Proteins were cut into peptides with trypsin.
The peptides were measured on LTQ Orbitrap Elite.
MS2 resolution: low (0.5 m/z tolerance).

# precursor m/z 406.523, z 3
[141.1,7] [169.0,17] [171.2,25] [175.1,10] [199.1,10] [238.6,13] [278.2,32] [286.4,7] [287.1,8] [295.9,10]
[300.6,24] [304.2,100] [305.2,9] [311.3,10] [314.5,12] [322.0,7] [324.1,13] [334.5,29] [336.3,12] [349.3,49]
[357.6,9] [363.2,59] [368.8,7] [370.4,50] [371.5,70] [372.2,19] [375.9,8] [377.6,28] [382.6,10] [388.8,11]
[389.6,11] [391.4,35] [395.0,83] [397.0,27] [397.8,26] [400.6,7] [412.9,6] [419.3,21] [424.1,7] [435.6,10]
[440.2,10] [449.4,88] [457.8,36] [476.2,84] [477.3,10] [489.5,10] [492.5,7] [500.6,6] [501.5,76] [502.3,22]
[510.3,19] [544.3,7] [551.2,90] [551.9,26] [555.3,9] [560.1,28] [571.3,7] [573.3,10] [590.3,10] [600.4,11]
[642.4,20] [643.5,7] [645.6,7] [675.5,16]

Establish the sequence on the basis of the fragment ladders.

Taking the precursor at m/z 406.523 with its charge of 3+, we get a neutral mass of 1216.547 Da.

Reading the y ions from the C-terminus, with water plus a proton (19.018) as the start:
y1 175.1: +156.1 = R
y2 304.2: +129.1 = E
y3 419.3: +115.1 = D
y4 476.2: +56.9 = G
y5 590.3: +114.1 = N
Beyond the last y ion, up to the whole peptide (MH+): 627.3 = a gap of unknown composition

b series, reading in from the N-terminus, initial value a proton (1.007):
b2 199.1: +198.1 = a gap that may be P + T, or V + V (this step gives no order)
b3 336.3: +137.2 = H

From b 336.3, y 590.3 and the neutral mass: 292.0 = a gap that may be E + Y (this step gives no order)

Putting the steps together: [gap 198.1]H[gap 292.0]NGDER. This is not a full sequence.

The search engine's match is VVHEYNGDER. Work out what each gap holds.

VV weighs 198.137, for the gap of 198.1.
EY weighs 292.106, for the gap of 292.0.
Calculated mass 1216.547 Da; observed 1216.547 Da.

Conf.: 99%
Annotated peaks: 171.2: a2, 175.1: y1, 199.1: b2, 295.9: y5^2, 304.2: y2, 336.3: b3, 371.5: b6^2, 391.4: b7-H2O^2, 419.3: y3, 457.8: b8^2, 476.2: y4, 477.3: y4+i, 510.3: y8^2, 560.1: y9^2, 590.3: y5